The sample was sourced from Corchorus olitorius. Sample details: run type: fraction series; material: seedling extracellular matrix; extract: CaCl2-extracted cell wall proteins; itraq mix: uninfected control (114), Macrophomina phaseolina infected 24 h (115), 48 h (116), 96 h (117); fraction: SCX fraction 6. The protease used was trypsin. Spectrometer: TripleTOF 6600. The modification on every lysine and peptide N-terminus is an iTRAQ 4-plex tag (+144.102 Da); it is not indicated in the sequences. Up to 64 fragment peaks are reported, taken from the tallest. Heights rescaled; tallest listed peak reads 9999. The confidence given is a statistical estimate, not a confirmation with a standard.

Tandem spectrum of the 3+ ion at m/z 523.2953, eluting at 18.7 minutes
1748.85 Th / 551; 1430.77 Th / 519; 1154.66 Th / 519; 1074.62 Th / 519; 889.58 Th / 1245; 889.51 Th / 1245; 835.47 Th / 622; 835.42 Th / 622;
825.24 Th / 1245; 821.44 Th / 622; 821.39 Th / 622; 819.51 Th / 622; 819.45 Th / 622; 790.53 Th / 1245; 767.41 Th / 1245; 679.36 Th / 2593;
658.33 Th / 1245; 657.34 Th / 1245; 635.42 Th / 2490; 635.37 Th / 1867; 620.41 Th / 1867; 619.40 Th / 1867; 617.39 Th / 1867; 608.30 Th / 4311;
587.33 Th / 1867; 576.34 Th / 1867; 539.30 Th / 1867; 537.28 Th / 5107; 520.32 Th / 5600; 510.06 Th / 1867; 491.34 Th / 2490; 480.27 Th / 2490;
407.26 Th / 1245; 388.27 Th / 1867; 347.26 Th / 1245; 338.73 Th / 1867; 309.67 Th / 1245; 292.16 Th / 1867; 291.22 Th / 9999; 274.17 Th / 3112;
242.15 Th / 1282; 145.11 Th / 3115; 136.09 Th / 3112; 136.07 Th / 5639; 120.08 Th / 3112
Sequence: YVIVGGGVAAGYAAR (99%)
PTMs: only the fixed ones | Monoisotopic mass: 1566.8640 Da | Matched intensity: 38% | From protein: monodehydroascorbate reductase (NADH) (COLO4_29787, A0A1R3HD85) | Species: Corchorus olitorius
Fragment matches: 136.07 (imm(Y)); 145.11 (whole tag); 242.15 (internal-VAA); 407.26 (b2); 480.27 (y4); 520.32 (b3); 537.28 (y5); 608.30 (y6); 619.40 (b4); 679.36 (y7); 835.42 (y9); 889.51 (b8)